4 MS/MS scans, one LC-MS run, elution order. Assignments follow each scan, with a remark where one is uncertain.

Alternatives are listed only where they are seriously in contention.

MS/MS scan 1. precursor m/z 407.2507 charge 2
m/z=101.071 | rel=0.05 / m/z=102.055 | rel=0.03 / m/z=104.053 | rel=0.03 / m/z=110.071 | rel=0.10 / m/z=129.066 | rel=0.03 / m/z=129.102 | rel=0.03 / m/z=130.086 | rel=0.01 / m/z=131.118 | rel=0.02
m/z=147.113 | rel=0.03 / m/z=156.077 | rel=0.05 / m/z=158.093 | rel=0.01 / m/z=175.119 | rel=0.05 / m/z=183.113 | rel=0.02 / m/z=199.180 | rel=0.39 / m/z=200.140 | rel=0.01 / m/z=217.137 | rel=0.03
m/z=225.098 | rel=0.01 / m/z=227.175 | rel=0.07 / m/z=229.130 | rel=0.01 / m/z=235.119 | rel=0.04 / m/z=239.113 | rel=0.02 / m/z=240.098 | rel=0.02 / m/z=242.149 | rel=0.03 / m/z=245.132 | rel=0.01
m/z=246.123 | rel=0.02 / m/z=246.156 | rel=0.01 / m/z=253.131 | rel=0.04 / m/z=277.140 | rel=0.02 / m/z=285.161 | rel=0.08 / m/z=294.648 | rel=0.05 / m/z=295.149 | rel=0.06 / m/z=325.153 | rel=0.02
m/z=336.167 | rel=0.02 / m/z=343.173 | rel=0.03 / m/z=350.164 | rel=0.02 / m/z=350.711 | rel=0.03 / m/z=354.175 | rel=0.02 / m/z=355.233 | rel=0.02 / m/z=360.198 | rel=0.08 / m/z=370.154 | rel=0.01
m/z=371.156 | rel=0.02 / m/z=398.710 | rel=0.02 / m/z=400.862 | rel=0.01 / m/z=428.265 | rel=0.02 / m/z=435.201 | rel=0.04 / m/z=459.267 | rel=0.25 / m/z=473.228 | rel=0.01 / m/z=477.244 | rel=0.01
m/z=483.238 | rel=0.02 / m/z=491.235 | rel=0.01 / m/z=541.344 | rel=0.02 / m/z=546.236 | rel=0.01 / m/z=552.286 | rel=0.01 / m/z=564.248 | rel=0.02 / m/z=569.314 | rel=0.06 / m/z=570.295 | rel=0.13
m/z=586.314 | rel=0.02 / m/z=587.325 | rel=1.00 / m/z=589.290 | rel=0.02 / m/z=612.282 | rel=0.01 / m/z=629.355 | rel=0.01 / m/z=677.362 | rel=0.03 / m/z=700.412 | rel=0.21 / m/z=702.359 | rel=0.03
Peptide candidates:
1) IIQVNAR | 99%
Assignments:
m/z=101.071 | rel=0.05 | ann=Imm-Q / m/z=102.055 | rel=0.03 | ann=unassigned / m/z=104.053 | rel=0.03 | ann=unassigned / m/z=110.071 | rel=0.10 | ann=unassigned / m/z=129.066 | rel=0.03 | ann=unassigned / m/z=129.102 | rel=0.03 | ann=unassigned / m/z=130.086 | rel=0.01 | ann=unassigned / m/z=131.118 | rel=0.02 | ann=unassigned
m/z=147.113 | rel=0.03 | ann=unassigned / m/z=156.077 | rel=0.05 | ann=unassigned / m/z=158.093 | rel=0.01 | ann=y1-NH3 / m/z=175.119 | rel=0.05 | ann=y1 / m/z=183.113 | rel=0.02 | ann=unassigned / m/z=199.180 | rel=0.39 | ann=a2 / m/z=200.140 | rel=0.01 | ann=unassigned / m/z=217.137 | rel=0.03 | ann=unassigned
m/z=225.098 | rel=0.01 | ann=unassigned / m/z=227.175 | rel=0.07 | ann=b2 / m/z=229.130 | rel=0.01 | ann=y2-NH3 / m/z=235.119 | rel=0.04 | ann=unassigned / m/z=239.113 | rel=0.02 | ann=unassigned / m/z=240.098 | rel=0.02 | ann=unassigned / m/z=242.149 | rel=0.03 | ann=int IQ / m/z=245.132 | rel=0.01 | ann=unassigned
m/z=246.123 | rel=0.02 | ann=unassigned / m/z=246.156 | rel=0.01 | ann=y2 / m/z=253.131 | rel=0.04 | ann=unassigned / m/z=277.140 | rel=0.02 | ann=unassigned / m/z=285.161 | rel=0.08 | ann=unassigned / m/z=294.648 | rel=0.05 | ann=unassigned / m/z=295.149 | rel=0.06 | ann=unassigned / m/z=325.153 | rel=0.02 | ann=unassigned
m/z=336.167 | rel=0.02 | ann=unassigned / m/z=343.173 | rel=0.03 | ann=y3-NH3 / m/z=350.164 | rel=0.02 | ann=unassigned / m/z=350.711 | rel=0.03 | ann=y6++ / m/z=354.175 | rel=0.02 | ann=unassigned / m/z=355.233 | rel=0.02 | ann=b3 / m/z=360.198 | rel=0.08 | ann=y3 / m/z=370.154 | rel=0.01 | ann=unassigned
m/z=371.156 | rel=0.02 | ann=unassigned / m/z=398.710 | rel=0.02 | ann=unassigned / m/z=400.862 | rel=0.01 | ann=unassigned / m/z=428.265 | rel=0.02 | ann=unassigned / m/z=435.201 | rel=0.04 | ann=unassigned / m/z=459.267 | rel=0.25 | ann=y4 / m/z=473.228 | rel=0.01 | ann=unassigned / m/z=477.244 | rel=0.01 | ann=unassigned
m/z=483.238 | rel=0.02 | ann=unassigned / m/z=491.235 | rel=0.01 | ann=unassigned / m/z=541.344 | rel=0.02 | ann=unassigned / m/z=546.236 | rel=0.01 | ann=unassigned / m/z=552.286 | rel=0.01 | ann=unassigned / m/z=564.248 | rel=0.02 | ann=unassigned / m/z=569.314 | rel=0.06 | ann=unassigned / m/z=570.295 | rel=0.13 | ann=y5-NH3
m/z=586.314 | rel=0.02 | ann=unassigned / m/z=587.325 | rel=1.00 | ann=y5 / m/z=589.290 | rel=0.02 | ann=unassigned / m/z=612.282 | rel=0.01 | ann=unassigned / m/z=629.355 | rel=0.01 | ann=unassigned / m/z=677.362 | rel=0.03 | ann=unassigned / m/z=700.412 | rel=0.21 | ann=y6 / m/z=702.359 | rel=0.03 | ann=unassigned

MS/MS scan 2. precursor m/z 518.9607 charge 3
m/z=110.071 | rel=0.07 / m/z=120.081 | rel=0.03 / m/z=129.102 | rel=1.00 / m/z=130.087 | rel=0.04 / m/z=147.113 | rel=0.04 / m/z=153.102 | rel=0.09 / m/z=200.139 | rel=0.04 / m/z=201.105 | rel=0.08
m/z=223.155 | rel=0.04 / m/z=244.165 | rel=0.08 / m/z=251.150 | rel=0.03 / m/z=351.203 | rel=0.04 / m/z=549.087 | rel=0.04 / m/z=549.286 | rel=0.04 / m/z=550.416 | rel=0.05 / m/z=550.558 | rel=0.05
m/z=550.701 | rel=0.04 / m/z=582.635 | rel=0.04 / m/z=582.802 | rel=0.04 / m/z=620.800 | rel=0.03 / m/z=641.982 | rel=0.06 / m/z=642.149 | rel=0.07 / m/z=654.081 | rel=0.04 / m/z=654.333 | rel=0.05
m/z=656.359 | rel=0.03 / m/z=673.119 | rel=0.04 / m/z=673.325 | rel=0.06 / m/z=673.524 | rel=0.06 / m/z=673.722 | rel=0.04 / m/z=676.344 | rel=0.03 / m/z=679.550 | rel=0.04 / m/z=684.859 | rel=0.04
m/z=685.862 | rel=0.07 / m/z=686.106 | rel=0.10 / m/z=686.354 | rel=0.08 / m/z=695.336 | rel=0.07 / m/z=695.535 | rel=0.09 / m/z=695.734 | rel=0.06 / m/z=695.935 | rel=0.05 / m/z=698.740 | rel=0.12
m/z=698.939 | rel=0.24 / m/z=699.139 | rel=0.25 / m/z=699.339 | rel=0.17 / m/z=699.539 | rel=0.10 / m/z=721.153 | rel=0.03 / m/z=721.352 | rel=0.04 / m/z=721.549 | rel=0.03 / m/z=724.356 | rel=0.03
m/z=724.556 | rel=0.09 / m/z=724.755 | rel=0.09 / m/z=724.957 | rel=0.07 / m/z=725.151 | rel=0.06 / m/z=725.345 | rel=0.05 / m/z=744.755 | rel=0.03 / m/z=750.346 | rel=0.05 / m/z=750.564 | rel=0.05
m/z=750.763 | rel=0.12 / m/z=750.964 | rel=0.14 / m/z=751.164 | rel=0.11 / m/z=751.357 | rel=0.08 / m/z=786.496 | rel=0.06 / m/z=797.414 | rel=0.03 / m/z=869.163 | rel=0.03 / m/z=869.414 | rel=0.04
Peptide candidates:
1) KGMLIHLTSSKDPK | 60%
Assignments:
m/z=110.071 | rel=0.07 | ann=Imm-H / m/z=120.081 | rel=0.03 | ann=unassigned / m/z=129.102 | rel=1.00 | ann=y1-H2O / m/z=130.087 | rel=0.04 | ann=y1-NH3 / m/z=147.113 | rel=0.04 | ann=y1 / m/z=153.102 | rel=0.09 | ann=unassigned / m/z=200.139 | rel=0.04 | ann=unassigned / m/z=201.105 | rel=0.08 | ann=unassigned
m/z=223.155 | rel=0.04 | ann=unassigned / m/z=244.165 | rel=0.08 | ann=y2 / m/z=251.150 | rel=0.03 | ann=unassigned / m/z=351.203 | rel=0.04 | ann=unassigned / m/z=549.087 | rel=0.04 | ann=unassigned / m/z=549.286 | rel=0.04 | ann=unassigned / m/z=550.416 | rel=0.05 | ann=unassigned / m/z=550.558 | rel=0.05 | ann=unassigned
m/z=550.701 | rel=0.04 | ann=unassigned / m/z=582.635 | rel=0.04 | ann=unassigned / m/z=582.802 | rel=0.04 | ann=unassigned / m/z=620.800 | rel=0.03 | ann=unassigned / m/z=641.982 | rel=0.06 | ann=unassigned / m/z=642.149 | rel=0.07 | ann=unassigned / m/z=654.081 | rel=0.04 | ann=unassigned / m/z=654.333 | rel=0.05 | ann=unassigned
m/z=656.359 | rel=0.03 | ann=b12++ / m/z=673.119 | rel=0.04 | ann=unassigned / m/z=673.325 | rel=0.06 | ann=unassigned / m/z=673.524 | rel=0.06 | ann=unassigned / m/z=673.722 | rel=0.04 | ann=unassigned / m/z=676.344 | rel=0.03 | ann=unassigned / m/z=679.550 | rel=0.04 | ann=unassigned / m/z=684.859 | rel=0.04 | ann=unassigned
m/z=685.862 | rel=0.07 | ann=unassigned / m/z=686.106 | rel=0.10 | ann=unassigned / m/z=686.354 | rel=0.08 | ann=unassigned / m/z=695.336 | rel=0.07 | ann=unassigned / m/z=695.535 | rel=0.09 | ann=unassigned / m/z=695.734 | rel=0.06 | ann=unassigned / m/z=695.935 | rel=0.05 | ann=unassigned / m/z=698.740 | rel=0.12 | ann=unassigned
m/z=698.939 | rel=0.24 | ann=unassigned / m/z=699.139 | rel=0.25 | ann=unassigned / m/z=699.339 | rel=0.17 | ann=unassigned / m/z=699.539 | rel=0.10 | ann=unassigned / m/z=721.153 | rel=0.03 | ann=unassigned / m/z=721.352 | rel=0.04 | ann=unassigned / m/z=721.549 | rel=0.03 | ann=unassigned / m/z=724.356 | rel=0.03 | ann=unassigned
m/z=724.556 | rel=0.09 | ann=unassigned / m/z=724.755 | rel=0.09 | ann=unassigned / m/z=724.957 | rel=0.07 | ann=unassigned / m/z=725.151 | rel=0.06 | ann=unassigned / m/z=725.345 | rel=0.05 | ann=unassigned / m/z=744.755 | rel=0.03 | ann=unassigned / m/z=750.346 | rel=0.05 | ann=unassigned / m/z=750.564 | rel=0.05 | ann=unassigned
m/z=750.763 | rel=0.12 | ann=unassigned / m/z=750.964 | rel=0.14 | ann=unassigned / m/z=751.164 | rel=0.11 | ann=unassigned / m/z=751.357 | rel=0.08 | ann=unassigned / m/z=786.496 | rel=0.06 | ann=unassigned / m/z=797.414 | rel=0.03 | ann=unassigned / m/z=869.163 | rel=0.03 | ann=unassigned / m/z=869.414 | rel=0.04 | ann=unassigned

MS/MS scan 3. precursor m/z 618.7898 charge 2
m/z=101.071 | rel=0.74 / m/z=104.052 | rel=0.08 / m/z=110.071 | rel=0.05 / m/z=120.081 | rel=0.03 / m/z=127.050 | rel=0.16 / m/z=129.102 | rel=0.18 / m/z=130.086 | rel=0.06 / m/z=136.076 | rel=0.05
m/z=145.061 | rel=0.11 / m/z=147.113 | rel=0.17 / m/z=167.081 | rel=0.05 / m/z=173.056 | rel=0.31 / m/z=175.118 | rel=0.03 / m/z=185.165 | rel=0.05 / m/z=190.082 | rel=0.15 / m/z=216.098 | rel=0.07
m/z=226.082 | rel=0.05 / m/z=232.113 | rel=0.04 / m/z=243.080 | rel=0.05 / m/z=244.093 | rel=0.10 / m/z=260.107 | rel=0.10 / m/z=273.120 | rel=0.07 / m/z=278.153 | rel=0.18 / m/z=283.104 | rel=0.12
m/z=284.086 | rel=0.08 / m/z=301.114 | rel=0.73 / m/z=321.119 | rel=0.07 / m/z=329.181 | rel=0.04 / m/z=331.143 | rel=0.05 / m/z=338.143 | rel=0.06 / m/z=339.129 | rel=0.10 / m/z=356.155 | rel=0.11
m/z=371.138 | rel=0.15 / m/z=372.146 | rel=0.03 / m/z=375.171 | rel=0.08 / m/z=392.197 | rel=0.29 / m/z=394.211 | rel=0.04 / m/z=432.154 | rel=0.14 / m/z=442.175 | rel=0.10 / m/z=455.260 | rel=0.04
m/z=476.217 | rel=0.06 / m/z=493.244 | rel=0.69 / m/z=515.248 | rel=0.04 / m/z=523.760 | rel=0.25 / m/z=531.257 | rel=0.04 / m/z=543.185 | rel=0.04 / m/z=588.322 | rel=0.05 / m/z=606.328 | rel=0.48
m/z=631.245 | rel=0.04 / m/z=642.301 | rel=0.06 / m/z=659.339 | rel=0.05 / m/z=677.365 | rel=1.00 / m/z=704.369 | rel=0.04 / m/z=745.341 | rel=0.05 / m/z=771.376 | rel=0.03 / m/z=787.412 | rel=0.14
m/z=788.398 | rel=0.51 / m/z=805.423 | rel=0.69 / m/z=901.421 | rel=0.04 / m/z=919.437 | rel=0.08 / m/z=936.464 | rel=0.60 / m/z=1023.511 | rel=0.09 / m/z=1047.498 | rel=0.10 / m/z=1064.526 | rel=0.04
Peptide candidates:
1) GDQMQALTNMK | 99%
Assignments:
m/z=101.071 | rel=0.74 | ann=Imm-Q / m/z=104.052 | rel=0.08 | ann=Imm-M / m/z=110.071 | rel=0.05 | ann=unassigned / m/z=120.081 | rel=0.03 | ann=unassigned / m/z=127.050 | rel=0.16 | ann=unassigned / m/z=129.102 | rel=0.18 | ann=y1-H2O / m/z=130.086 | rel=0.06 | ann=y1-NH3 / m/z=136.076 | rel=0.05 | ann=unassigned
m/z=145.061 | rel=0.11 | ann=a2 / m/z=147.113 | rel=0.17 | ann=y1 / m/z=167.081 | rel=0.05 | ann=unassigned / m/z=173.056 | rel=0.31 | ann=b2 / m/z=175.118 | rel=0.03 | ann=unassigned / m/z=185.165 | rel=0.05 | ann=unassigned / m/z=190.082 | rel=0.15 | ann=unassigned / m/z=216.098 | rel=0.07 | ann=int TN
m/z=226.082 | rel=0.05 | ann=unassigned / m/z=232.113 | rel=0.04 | ann=int QM-CO / m/z=243.080 | rel=0.05 | ann=unassigned / m/z=244.093 | rel=0.10 | ann=int DQ / m/z=260.107 | rel=0.10 | ann=int QM / m/z=273.120 | rel=0.07 | ann=a3 / m/z=278.153 | rel=0.18 | ann=y2 / m/z=283.104 | rel=0.12 | ann=b3-H2O
m/z=284.086 | rel=0.08 | ann=b3-NH3 / m/z=301.114 | rel=0.73 | ann=b3 / m/z=321.119 | rel=0.07 | ann=unassigned / m/z=329.181 | rel=0.04 | ann=int LTN / m/z=331.143 | rel=0.05 | ann=int MQA / m/z=338.143 | rel=0.06 | ann=unassigned / m/z=339.129 | rel=0.10 | ann=unassigned / m/z=356.155 | rel=0.11 | ann=unassigned
m/z=371.138 | rel=0.15 | ann=unassigned / m/z=372.146 | rel=0.03 | ann=unassigned / m/z=375.171 | rel=0.08 | ann=y3-NH3 / m/z=392.197 | rel=0.29 | ann=y3 / m/z=394.211 | rel=0.04 | ann=y7-H2O++ / m/z=432.154 | rel=0.14 | ann=b4 / m/z=442.175 | rel=0.10 | ann=unassigned / m/z=455.260 | rel=0.04 | ann=unassigned
m/z=476.217 | rel=0.06 | ann=y4-NH3 / m/z=493.244 | rel=0.69 | ann=y4 / m/z=515.248 | rel=0.04 | ann=unassigned / m/z=523.760 | rel=0.25 | ann=y9-H2O++ / m/z=531.257 | rel=0.04 | ann=unassigned / m/z=543.185 | rel=0.04 | ann=b5-NH3 / m/z=588.322 | rel=0.05 | ann=y5-H2O / m/z=606.328 | rel=0.48 | ann=y5
m/z=631.245 | rel=0.04 | ann=b6 / m/z=642.301 | rel=0.06 | ann=unassigned / m/z=659.339 | rel=0.05 | ann=unassigned / m/z=677.365 | rel=1.00 | ann=y6 / m/z=704.369 | rel=0.04 | ann=unassigned / m/z=745.341 | rel=0.05 | ann=unassigned / m/z=771.376 | rel=0.03 | ann=unassigned / m/z=787.412 | rel=0.14 | ann=y7-H2O
m/z=788.398 | rel=0.51 | ann=y7-NH3 / m/z=805.423 | rel=0.69 | ann=y7 / m/z=901.421 | rel=0.04 | ann=unassigned / m/z=919.437 | rel=0.08 | ann=y8-NH3 / m/z=936.464 | rel=0.60 | ann=y8 / m/z=1023.511 | rel=0.09 | ann=unassigned / m/z=1047.498 | rel=0.10 | ann=y9-NH3 / m/z=1064.526 | rel=0.04 | ann=y9

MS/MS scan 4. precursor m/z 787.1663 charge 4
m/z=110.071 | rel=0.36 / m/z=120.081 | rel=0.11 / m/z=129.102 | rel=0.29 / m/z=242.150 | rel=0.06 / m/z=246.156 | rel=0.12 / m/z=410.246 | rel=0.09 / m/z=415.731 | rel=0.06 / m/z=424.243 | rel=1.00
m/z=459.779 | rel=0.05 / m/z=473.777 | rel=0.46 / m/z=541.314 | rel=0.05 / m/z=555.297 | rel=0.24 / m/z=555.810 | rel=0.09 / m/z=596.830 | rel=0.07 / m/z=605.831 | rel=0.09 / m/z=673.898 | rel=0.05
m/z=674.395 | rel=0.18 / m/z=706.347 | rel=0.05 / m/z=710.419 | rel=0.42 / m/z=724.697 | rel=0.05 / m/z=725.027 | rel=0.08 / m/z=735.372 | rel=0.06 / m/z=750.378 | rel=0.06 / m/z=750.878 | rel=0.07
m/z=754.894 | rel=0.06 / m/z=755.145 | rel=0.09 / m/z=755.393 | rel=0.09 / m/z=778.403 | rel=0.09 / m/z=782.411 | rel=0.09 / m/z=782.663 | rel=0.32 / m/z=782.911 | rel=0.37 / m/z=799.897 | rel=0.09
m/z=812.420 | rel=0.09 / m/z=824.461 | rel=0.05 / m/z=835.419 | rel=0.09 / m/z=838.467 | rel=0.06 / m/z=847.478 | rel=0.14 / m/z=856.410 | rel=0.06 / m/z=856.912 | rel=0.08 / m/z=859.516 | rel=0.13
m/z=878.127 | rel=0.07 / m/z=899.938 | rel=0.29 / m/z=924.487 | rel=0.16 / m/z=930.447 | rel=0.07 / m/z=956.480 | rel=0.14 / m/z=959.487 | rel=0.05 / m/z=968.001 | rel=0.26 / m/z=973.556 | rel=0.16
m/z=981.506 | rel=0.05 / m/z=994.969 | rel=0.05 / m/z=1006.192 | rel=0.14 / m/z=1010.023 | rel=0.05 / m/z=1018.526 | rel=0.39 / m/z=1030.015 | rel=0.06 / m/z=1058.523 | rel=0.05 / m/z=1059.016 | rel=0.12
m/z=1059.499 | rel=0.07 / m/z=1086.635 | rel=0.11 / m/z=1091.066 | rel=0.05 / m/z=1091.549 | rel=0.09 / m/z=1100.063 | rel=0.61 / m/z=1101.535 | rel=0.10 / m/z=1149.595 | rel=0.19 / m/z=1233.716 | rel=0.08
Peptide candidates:
1) KGEVTPVHVYTSGDEAELFLNGKSQGVRK | 90%
Assignments:
m/z=110.071 | rel=0.36 | ann=Imm-H / m/z=120.081 | rel=0.11 | ann=Imm-F / m/z=129.102 | rel=0.29 | ann=y1-H2O / m/z=242.150 | rel=0.06 | ann=unassigned / m/z=246.156 | rel=0.12 | ann=unassigned / m/z=410.246 | rel=0.09 | ann=unassigned / m/z=415.731 | rel=0.06 | ann=b8-H2O++ / m/z=424.243 | rel=1.00 | ann=unassigned
m/z=459.779 | rel=0.05 | ann=unassigned / m/z=473.777 | rel=0.46 | ann=unassigned / m/z=541.314 | rel=0.05 | ann=unassigned / m/z=555.297 | rel=0.24 | ann=unassigned / m/z=555.810 | rel=0.09 | ann=b10++ / m/z=596.830 | rel=0.07 | ann=unassigned / m/z=605.831 | rel=0.09 | ann=unassigned / m/z=673.898 | rel=0.05 | ann=y12++
m/z=674.395 | rel=0.18 | ann=y6 / m/z=706.347 | rel=0.05 | ann=unassigned / m/z=710.419 | rel=0.42 | ann=unassigned / m/z=724.697 | rel=0.05 | ann=unassigned / m/z=725.027 | rel=0.08 | ann=b20+++ / m/z=735.372 | rel=0.06 | ann=unassigned / m/z=750.378 | rel=0.06 | ann=unassigned / m/z=750.878 | rel=0.07 | ann=unassigned
m/z=754.894 | rel=0.06 | ann=unassigned / m/z=755.145 | rel=0.09 | ann=y28++++ / m/z=755.393 | rel=0.09 | ann=y28++++ isotope / m/z=778.403 | rel=0.09 | ann=unassigned / m/z=782.411 | rel=0.09 | ann=unassigned / m/z=782.663 | rel=0.32 | ann=p-H2O++++ / m/z=782.911 | rel=0.37 | ann=p-NH3++++ / m/z=799.897 | rel=0.09 | ann=unassigned
m/z=812.420 | rel=0.09 | ann=y22+++ / m/z=824.461 | rel=0.05 | ann=unassigned / m/z=835.419 | rel=0.09 | ann=unassigned / m/z=838.467 | rel=0.06 | ann=y15++ / m/z=847.478 | rel=0.14 | ann=unassigned / m/z=856.410 | rel=0.06 | ann=unassigned / m/z=856.912 | rel=0.08 | ann=unassigned / m/z=859.516 | rel=0.13 | ann=y8
m/z=878.127 | rel=0.07 | ann=unassigned / m/z=899.938 | rel=0.29 | ann=unassigned / m/z=924.487 | rel=0.16 | ann=y17++ / m/z=930.447 | rel=0.07 | ann=unassigned / m/z=956.480 | rel=0.14 | ann=unassigned / m/z=959.487 | rel=0.05 | ann=y18-NH3++ / m/z=968.001 | rel=0.26 | ann=y18++ / m/z=973.556 | rel=0.16 | ann=y9
m/z=981.506 | rel=0.05 | ann=unassigned / m/z=994.969 | rel=0.05 | ann=unassigned / m/z=1006.192 | rel=0.14 | ann=unassigned / m/z=1010.023 | rel=0.05 | ann=y19-NH3++ / m/z=1018.526 | rel=0.39 | ann=y19++ / m/z=1030.015 | rel=0.06 | ann=unassigned / m/z=1058.523 | rel=0.05 | ann=unassigned / m/z=1059.016 | rel=0.12 | ann=unassigned
m/z=1059.499 | rel=0.07 | ann=unassigned / m/z=1086.635 | rel=0.11 | ann=y10 / m/z=1091.066 | rel=0.05 | ann=y20-H2O++ / m/z=1091.549 | rel=0.09 | ann=y20-NH3++ / m/z=1100.063 | rel=0.61 | ann=y20++ / m/z=1101.535 | rel=0.10 | ann=unassigned / m/z=1149.595 | rel=0.19 | ann=y21++ / m/z=1233.716 | rel=0.08 | ann=y11

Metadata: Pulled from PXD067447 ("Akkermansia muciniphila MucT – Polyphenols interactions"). Sampled organism(s): Akkermansia muciniphila ATCC BAA-835. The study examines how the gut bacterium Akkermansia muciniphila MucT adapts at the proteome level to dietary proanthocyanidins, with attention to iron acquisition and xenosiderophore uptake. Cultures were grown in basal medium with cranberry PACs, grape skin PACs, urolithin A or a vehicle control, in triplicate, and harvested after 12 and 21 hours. Recorded for this sample: strain: MucT (ATCC BAA-835); material: cells; medium: basal medium; treatment: vehicle control; time: 12 h. The protease used was trypsin. Spectra were acquired by HCD fragmentation; the instrument was Orbitrap Exploris 480.